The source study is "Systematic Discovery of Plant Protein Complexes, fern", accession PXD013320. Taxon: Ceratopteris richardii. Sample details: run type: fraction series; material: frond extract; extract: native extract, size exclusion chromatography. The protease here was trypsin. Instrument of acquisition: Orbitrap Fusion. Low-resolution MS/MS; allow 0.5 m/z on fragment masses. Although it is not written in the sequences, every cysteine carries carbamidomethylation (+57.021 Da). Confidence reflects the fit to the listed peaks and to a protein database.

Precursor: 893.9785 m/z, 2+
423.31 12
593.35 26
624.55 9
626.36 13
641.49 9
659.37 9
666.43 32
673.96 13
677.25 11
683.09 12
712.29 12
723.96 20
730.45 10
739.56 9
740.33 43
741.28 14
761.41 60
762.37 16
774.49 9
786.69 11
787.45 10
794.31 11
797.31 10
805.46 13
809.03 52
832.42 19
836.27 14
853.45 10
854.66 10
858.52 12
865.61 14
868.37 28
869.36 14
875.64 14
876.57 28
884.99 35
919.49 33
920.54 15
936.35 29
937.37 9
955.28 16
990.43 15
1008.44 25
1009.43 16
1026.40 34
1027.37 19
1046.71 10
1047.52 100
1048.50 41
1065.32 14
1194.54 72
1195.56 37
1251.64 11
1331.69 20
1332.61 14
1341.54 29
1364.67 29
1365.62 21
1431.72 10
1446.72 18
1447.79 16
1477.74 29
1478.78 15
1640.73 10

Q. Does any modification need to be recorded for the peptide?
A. No, nothing to report.

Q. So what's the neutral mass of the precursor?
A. By the relation M = (m/z − 1.00728) × 2, M is 1785.942 Da.

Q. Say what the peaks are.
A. 1047.52 = y_11, 1194.54 = y_12 or b_13, 761.41 = y_7, 809.03 = y_16^2, 740.33 = b_7, 1048.50 = y_11 isotope, 884.99 = precursor-H2O^2, 1026.40 = b_11, 919.49 = y_9, 666.43 = y_13^2, 1477.74 = b_16, 1364.67 = b_15, 868.37 = b_9, 593.35 = y_5 or b_6, 1008.44 = b_11-H2O, 1365.62 = b_15 isotope, 1331.69 = y_13, 723.96 = y_14^2, 832.42 = y_8, 1027.37 = b_11 isotope, 1446.72 = y_14, 955.28 = b_10, 1009.43 = b_11-H2O isotope, 1447.79 = y_14 isotope, 762.37 = y_7 isotope, 920.54 = y_9 isotope, 990.43 = y_10, 1478.78 = b_16 isotope, 741.28 = b_7 isotope, 1332.61 = y_13 isotope, 869.36 = b_9 isotope, 423.31 = y_3, 712.29 = a_7, 858.52 = y_17^2, 1251.64 = b_14, 797.31 = b_8, 1640.73 = b_17

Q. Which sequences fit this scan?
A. AVGIDHFGASAPAGILYK
Confidence: high, 99%

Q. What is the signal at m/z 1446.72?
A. m/z 1446.72 = y_14; the last 14 residues (DHFGASAPAGILYK), charge 1+.

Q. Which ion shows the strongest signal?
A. That peak, m/z 1047.52, is y_11: the last 11 residues (GASAPAGILYK), charge 1+.

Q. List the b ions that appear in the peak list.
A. b7, b8, b9, b10, b11, b14, b15, b16 and b17.